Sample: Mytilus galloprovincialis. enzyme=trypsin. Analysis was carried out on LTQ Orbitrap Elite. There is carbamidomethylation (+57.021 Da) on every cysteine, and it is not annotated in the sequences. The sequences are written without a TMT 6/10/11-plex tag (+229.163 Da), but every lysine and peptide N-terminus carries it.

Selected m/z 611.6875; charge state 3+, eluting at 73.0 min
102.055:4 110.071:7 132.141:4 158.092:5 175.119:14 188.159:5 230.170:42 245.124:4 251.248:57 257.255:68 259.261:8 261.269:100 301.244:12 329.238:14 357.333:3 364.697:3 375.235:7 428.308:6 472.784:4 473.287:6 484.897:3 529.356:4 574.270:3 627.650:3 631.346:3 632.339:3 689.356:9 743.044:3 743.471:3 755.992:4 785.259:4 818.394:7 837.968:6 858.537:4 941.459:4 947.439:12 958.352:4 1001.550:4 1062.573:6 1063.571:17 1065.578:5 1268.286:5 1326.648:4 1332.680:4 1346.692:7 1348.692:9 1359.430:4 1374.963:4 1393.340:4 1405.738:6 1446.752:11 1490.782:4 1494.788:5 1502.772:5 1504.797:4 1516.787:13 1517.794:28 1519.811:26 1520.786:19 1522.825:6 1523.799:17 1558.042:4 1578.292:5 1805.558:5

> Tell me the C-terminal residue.
That is arginine (R).

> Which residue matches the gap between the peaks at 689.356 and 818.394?
Gap of 129.038 observed, consistent with residue mass 129.043 for glutamate (E).

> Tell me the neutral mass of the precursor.
1832.041 Da = 3 × (m/z − 1.00728).

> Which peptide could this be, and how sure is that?
1. VVTKEEGQELSR	very high, 99%

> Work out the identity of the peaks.
Imm-E 102.055; y_1-17 158.092; y_1 175.119; tag ion 230.170; y_2-17 245.124; a_1 301.244; b_1 329.238; y_3 375.235; b_2 428.308; b_3 529.356; y_5 632.339; y_6 689.356; y_7 818.394; y_8 947.439; y_10 1405.738; y_11 1504.797